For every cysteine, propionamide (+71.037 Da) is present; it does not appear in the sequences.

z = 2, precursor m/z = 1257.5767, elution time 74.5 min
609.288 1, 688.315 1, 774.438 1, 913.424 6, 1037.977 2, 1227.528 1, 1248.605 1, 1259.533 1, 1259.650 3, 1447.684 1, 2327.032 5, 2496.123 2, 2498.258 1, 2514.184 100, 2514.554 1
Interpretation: ESLESEAELEGLQDAPAGPQVSEE, 60%
Neutral mass: 2513.139 Da
Labelled peaks: y6 = 688.315 | y9 = 913.424 | y12 = 1227.528

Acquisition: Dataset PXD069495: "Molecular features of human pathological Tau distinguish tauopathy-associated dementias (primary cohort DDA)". Origin (species): Homo sapiens. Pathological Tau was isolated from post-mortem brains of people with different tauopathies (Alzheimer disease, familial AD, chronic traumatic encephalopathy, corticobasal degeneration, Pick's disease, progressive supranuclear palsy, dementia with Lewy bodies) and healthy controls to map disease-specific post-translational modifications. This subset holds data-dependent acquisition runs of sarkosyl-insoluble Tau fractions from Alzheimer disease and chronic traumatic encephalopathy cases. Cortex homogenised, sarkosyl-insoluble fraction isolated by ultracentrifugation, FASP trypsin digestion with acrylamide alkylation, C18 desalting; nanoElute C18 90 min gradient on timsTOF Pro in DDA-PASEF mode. The sample: material: cerebral cortex; clinical group: chronic traumatic encephalopathy; extract: sarkosyl-insoluble fraction. The peptides result from digestion with trypsin. These spectra were measured on timsTOF Pro.